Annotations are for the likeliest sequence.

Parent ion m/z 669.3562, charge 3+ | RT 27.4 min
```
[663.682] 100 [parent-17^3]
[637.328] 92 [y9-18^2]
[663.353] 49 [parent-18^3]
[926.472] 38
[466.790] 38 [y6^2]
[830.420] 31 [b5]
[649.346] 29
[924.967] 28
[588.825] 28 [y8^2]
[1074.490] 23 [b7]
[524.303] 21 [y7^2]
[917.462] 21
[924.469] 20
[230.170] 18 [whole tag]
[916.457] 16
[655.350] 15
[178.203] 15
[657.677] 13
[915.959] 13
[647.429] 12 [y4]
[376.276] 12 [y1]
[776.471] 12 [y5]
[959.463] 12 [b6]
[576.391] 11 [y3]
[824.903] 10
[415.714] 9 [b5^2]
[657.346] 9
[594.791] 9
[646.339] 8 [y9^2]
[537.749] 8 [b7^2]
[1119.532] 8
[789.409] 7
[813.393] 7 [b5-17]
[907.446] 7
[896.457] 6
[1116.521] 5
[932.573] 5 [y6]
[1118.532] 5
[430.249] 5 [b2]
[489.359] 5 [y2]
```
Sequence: [TMT6plex]-AEREDEDREASLK[TMT6plex]
Confidence: 99%
Other possibilities: -
PTMs: a TMT 6/10/11-plex tag on the N-terminus and a TMT 6/10/11-plex tag on K13 | Chemical formula: C77[13C]8H142N22[15N]2O31 | Error: -0.7 ppm | Source protein: Kinesin family member 13B (Kif13b, A0A286YCV9) | Protein's organism: Mus musculus

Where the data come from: The sample material stems from Mus musculus. Sample details: run type: fraction series; material: liver; genotype: Hlcs floxed; time: 24 h fasted; tmt mix: eGFP-injected control and iCre-injected Hlcs liver knockout; fraction: 9. Digested with trypsin. MS/MS on Orbitrap Fusion Lumos, fragmentation by HCD.